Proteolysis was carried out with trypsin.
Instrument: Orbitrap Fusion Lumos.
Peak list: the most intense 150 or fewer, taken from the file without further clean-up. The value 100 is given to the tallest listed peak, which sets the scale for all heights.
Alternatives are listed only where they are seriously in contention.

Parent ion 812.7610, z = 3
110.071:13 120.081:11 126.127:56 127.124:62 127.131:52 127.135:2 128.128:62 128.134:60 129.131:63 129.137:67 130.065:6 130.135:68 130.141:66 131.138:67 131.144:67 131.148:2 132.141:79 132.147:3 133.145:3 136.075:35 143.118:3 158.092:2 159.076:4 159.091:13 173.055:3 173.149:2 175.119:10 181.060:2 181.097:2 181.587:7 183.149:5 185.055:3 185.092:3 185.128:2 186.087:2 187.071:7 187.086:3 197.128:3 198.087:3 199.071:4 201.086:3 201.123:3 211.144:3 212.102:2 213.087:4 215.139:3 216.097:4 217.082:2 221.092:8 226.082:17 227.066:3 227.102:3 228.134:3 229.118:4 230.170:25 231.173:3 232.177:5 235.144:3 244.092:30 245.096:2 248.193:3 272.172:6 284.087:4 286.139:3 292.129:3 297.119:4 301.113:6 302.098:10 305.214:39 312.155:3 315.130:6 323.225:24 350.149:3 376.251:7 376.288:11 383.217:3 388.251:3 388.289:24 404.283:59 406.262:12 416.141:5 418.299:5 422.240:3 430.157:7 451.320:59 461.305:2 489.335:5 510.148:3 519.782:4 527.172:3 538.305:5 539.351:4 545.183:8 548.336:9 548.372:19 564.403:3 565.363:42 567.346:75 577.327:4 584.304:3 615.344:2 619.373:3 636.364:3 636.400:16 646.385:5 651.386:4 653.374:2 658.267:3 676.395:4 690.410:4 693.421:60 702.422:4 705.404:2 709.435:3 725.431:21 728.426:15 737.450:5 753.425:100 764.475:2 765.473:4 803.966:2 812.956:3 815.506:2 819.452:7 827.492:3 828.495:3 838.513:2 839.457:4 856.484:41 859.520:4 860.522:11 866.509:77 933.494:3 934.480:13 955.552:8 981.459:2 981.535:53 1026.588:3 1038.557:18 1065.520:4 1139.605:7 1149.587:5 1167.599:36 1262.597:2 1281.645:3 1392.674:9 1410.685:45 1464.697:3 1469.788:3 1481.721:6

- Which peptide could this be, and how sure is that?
  1. (tmtpro)-VYWIDGENEAVYGANK(tmtpro) (99%)

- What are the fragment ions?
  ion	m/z
reporter	126.127
reporter	127.124
reporter	127.131
reporter	127.135
reporter	128.128
reporter	128.134
reporter	129.131
reporter	129.137
reporter	130.135
reporter	130.141
reporter	131.138
reporter	131.144
reporter	131.148
reporter	132.141
reporter	132.147
reporter	133.145
imm(Y)	136.075
internal-AN-CO	158.092
internal-GE-CO	159.076
imm(W)	159.091
internal-DG	173.055
internal-AN	186.087
internal-GE	187.071
internal-EA	201.086
internal-ID-CO	201.123
internal-EN-CO	216.097
internal-YG	221.092
internal-EN-H2O	226.082
internal-ID	229.118
internal-EN	244.092
internal-EN 13C	245.096
internal-DGE-H2O	284.087
internal-IDG	286.139
internal-YGA	292.129
internal-NEA-H2O	297.119
internal-GEN	301.113
internal-DGE	302.098
intact tag	305.214
internal-NEA	315.130
internal-YW	350.149
a1	376.288
b1	404.283
internal-DGEN	416.141
internal-GENE	430.157
y1	451.320
a2	539.351
y2-NH3	548.336
y2	565.363
b2	567.346
y3-NH3	619.373
y3	636.400
y4-NH3	676.395
y4	693.421
a3	725.431
b3	753.425
a4	838.513
y5-NH3	839.457
y5	856.484
b4	866.509
y6	955.552
b5	981.535
y7	1026.588
b6	1038.557
a7	1139.605
b7-H2O	1149.587
b7	1167.599
b8	1281.645
b9-H2O	1392.674
b9	1410.685
b10-NH3	1464.697
b10	1481.721

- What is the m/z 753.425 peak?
  At m/z 753.425 the ion is b3, which denotes the first 3 residues (VYW), charge 1+.